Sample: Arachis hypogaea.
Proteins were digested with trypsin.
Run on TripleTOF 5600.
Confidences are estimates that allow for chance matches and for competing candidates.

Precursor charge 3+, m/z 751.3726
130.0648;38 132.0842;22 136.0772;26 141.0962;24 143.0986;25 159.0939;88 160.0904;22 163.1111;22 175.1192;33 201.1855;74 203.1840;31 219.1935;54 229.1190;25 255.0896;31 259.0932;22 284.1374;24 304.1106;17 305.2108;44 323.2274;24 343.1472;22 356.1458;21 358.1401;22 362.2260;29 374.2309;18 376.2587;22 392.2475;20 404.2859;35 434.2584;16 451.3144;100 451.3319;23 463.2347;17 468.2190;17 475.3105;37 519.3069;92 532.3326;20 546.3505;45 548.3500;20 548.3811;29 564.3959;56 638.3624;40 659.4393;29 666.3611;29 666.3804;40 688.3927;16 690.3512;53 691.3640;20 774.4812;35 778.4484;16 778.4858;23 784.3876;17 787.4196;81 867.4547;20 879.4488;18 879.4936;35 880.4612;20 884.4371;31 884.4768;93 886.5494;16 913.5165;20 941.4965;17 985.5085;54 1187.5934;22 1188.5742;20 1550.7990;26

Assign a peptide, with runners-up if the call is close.
(itraq8)-VDFVGGWSDTPPWSIER
Est. probability: 0.99

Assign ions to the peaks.
884.4768	y7
519.3069	b2
159.0939	immonium W
787.4196	y6
985.5085	y8
690.3512	y5
666.3804	b3
404.2859	b1
879.4936	b6
175.1192	y1
1187.5934	y10
867.4547	y7-NH3